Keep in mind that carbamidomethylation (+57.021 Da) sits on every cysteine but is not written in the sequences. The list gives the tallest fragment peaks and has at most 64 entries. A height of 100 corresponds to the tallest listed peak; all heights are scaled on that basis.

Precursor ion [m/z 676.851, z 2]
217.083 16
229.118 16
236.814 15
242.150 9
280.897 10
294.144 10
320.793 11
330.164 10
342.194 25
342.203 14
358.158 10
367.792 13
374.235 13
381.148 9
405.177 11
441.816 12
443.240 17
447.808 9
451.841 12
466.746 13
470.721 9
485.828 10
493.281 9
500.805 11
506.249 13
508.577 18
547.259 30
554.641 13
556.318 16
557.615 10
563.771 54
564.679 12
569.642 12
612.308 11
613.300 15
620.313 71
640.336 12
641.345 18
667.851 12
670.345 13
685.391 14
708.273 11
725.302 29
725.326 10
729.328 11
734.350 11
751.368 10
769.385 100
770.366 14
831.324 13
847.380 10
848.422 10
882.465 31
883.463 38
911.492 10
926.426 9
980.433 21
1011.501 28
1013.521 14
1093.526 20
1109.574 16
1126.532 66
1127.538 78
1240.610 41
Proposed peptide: ILDEIEEHNIK 99%
Modified residues: none | Intensity explained: 46% | Cleavages seen: 8 of 10 | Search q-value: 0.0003 | Protein: Septin-2 (SEPTIN2, Q2NKY7) | Order not fixed by the main ion series: E7-H8, I10-K11
Matched peaks: y3 (374.235); y5 (640.336); y6 (769.385); y7 (882.465); y8 (1011.501); y8++ (506.249); y9 (1126.532); y9++ (563.771); y10++ (620.313); b3 (342.203); b9 (1093.526); b9++ (547.259); y6-H2O (751.368); parent-H2O++ (667.851); int LDE (358.158); int EHN (381.148); y9 M+1 (1127.538)

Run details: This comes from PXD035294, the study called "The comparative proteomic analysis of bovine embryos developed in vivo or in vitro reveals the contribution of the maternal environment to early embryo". Species of origin: Bos taurus. Digestion: trypsin. Spectra from timsTOF.